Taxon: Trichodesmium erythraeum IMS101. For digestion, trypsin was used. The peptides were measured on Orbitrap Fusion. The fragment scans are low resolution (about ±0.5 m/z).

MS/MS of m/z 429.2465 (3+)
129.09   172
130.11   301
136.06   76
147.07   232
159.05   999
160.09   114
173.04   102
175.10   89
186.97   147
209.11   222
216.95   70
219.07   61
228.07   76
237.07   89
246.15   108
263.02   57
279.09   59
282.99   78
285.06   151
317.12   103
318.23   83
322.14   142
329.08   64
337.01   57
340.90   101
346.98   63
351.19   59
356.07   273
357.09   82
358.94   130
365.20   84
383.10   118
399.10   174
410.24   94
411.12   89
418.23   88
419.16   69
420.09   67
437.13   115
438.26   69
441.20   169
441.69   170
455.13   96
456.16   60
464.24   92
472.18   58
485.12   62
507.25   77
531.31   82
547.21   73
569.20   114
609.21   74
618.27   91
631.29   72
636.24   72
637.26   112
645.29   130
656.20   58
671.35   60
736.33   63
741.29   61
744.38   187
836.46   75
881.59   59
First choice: SVFAHVNLTAVK
Est. probability: 99%
Modifications: none; Formula: C59H96N16O16; Monoisotopic mass: 1284.7190 Da; Precursor error: -1.0 ppm; From protein: DGQHR domain-containing protein (Tery_1933, Q113Y6); Protein positions: 265-276; Protein's organism: Trichodesmium erythraeum; Observed mass: 1284.718 Da; Residues the ladder does not order: S1-V2, F3-A4
Peak labels: 147.07 y1 | 159.05 a2 | 186.97 b2 | 228.07 y2-H2O | 246.15 y2 | 317.12 y3 | 418.23 y4 | 441.69 y8^2+ | 485.12 b9^2+ | 531.31 y5 | 645.29 y6 | 744.38 y7